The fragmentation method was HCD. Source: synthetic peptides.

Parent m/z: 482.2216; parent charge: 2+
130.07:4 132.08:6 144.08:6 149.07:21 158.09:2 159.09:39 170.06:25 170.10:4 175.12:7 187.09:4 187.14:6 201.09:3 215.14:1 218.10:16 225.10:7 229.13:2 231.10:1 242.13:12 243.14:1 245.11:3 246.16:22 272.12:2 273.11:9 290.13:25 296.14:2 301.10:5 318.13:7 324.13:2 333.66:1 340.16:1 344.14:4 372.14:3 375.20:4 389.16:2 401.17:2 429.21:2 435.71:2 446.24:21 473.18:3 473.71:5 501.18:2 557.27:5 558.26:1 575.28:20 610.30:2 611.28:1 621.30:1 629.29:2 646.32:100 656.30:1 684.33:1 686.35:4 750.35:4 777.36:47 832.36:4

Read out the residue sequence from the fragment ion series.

With m/z 482.2216 and charge 2+, the precursor has a neutral mass of 962.429 Da.

y ladder from the C-terminus, baseline water + proton = 19.018:
y1 175.12: +156.10 = R
y2 246.16: +71.04 = A
y3 375.20: +129.04 = E
y4 446.24: +71.04 = A
y5 575.28: +129.04 = E
y6 646.32: +71.04 = A
y7 777.36: +131.04 = M
Final y -> MH+: 186.08 = W

b fragments, read from the N-terminus, starting with one proton (1.007):
b2 318.13: +317.12 = a gap consistent with M + W
b3 389.16: +71.03 = A

WMAEAEAR matches; calculated mass 962.428 Da.

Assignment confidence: 99%
Fragment matches: [(175.12, "y1"), (246.16, "y2"), (375.20, "y3"), (446.24, "y4"), (575.28, "y5"), (646.32, "y6"), (777.36, "y7"), (318.13, "b2"), (389.16, "b3"), (158.09, "y1-17"), (229.13, "y2-17"), (429.21, "y4-17"), (557.27, "y5-18"), (558.26, "y5-17"), (629.29, "y6-17"), (290.13, "a2"), (473.71, "precursor-17(2+)"), (201.09, "int AE"), (272.12, "int AEA"), (401.17, "int AEAE"), (159.09, "immonium W")]